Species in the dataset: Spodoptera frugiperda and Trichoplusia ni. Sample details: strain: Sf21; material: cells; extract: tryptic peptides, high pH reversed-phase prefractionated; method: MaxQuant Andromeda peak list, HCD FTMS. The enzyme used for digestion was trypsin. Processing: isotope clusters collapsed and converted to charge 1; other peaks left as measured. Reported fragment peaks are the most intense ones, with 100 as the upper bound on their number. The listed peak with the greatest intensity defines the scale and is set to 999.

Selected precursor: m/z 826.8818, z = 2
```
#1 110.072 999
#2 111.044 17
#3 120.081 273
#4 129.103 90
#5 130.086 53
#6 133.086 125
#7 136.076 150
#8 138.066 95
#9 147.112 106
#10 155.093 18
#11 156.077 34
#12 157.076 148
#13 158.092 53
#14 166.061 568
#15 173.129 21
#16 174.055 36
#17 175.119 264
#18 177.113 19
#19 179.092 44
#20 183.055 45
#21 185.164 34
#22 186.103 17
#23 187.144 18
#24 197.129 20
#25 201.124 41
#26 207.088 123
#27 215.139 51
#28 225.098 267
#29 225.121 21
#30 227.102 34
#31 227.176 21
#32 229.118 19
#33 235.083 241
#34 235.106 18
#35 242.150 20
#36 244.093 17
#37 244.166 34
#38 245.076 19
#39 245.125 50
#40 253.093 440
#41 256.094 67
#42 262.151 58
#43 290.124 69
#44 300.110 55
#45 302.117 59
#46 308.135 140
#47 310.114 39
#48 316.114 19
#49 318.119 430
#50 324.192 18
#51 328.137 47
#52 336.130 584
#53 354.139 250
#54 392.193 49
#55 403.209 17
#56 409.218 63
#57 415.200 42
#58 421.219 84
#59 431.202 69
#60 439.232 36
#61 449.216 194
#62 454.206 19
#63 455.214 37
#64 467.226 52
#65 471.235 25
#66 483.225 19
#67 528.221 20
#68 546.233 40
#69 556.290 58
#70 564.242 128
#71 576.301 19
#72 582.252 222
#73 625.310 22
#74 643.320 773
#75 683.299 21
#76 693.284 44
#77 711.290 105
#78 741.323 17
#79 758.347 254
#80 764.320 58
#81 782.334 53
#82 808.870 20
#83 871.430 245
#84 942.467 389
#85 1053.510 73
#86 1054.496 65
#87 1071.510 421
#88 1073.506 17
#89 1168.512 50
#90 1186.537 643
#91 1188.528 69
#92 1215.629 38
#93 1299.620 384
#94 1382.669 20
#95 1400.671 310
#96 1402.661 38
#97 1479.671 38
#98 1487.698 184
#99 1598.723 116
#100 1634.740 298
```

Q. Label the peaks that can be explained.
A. 175.119 is y1+ +R, 262.151 is y2+ +S, 409.218 is y3+ +F, 556.290 is y4+ +F, 643.320 is y5+ +S, 758.347 is y6+ +D, 871.430 is y7+ +L, 942.467 is y8+ +A, 1071.510 is y9+ +E, 1186.537 is y10+ +D, 1299.620 is y11+ +L, 1400.671 is y12+ +T, 1487.698 is y13+ +S, 166.061 is b1+ +(fo)-H, 253.093 is b2+ +S, 354.139 is b3+ +T, 467.226 is b4+ +L, 582.252 is b5+ +D, 711.290 is b6+ +E, 782.334 is b7+ +A, 158.092 is y1-NH3+, 245.125 is y2-NH3+, 392.193 is y3-NH3+, 625.310 is y5-H2O+, 741.323 is y6-NH3+, 1382.669 is y12-H2O+, 235.083 is b2-H2O+, 336.130 is b3-H2O+, 449.216 is b4-H2O+, 564.242 is b5-H2O+, 693.284 is b6-H2O+, 764.320 is b7-H2O+, 138.066 is a1+, 225.098 is a2+, 439.232 is a4+, 683.299 is a6+, 187.144 is internal TL-CO, 197.129 is internal TL-H2O, 201.124 is internal LD-CO, 215.139 is internal TL, 229.118 is internal LD, 235.106 is internal SF, 245.076 is internal DE, 316.114 is internal DEA, 110.072 is imm(H), 120.081 is imm(F)

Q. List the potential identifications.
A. (fo)-HSTLDEALDSFFSR [probable, 90%]

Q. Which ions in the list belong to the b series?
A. b1, b2, b3, b4, b5, b6 and b7.

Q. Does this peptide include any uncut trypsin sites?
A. No missed sites.